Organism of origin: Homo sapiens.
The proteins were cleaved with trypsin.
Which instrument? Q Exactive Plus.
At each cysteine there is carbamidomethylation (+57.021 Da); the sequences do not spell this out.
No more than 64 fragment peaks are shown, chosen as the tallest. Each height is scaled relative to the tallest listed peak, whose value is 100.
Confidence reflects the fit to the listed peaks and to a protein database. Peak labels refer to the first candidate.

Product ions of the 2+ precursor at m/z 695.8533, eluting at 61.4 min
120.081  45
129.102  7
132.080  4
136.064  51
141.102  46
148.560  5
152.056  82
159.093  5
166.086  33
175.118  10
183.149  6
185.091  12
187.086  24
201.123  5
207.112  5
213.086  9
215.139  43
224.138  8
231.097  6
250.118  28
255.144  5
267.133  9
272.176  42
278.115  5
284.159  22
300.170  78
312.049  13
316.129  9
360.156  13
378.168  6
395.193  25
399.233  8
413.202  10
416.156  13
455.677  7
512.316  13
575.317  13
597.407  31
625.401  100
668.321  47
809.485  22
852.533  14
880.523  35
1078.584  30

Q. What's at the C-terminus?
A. Valine, written V.

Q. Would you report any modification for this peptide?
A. Yes, the peptide is modified: phosphorylation on S10.

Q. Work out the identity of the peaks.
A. 215.14: y2 | 399.23: b3 | 512.32: b4 | 625.40: b5 | 809.49: b7 | 880.52: b8 | 284.16: y3-H3PO4 | 413.20: y4-H3PO4 | 668.32: y7-H3PO4 | 1078.58: b10-H3PO4 | 597.41: a5

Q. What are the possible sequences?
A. RLELLPSAES[+79.9663]PV, high, 99%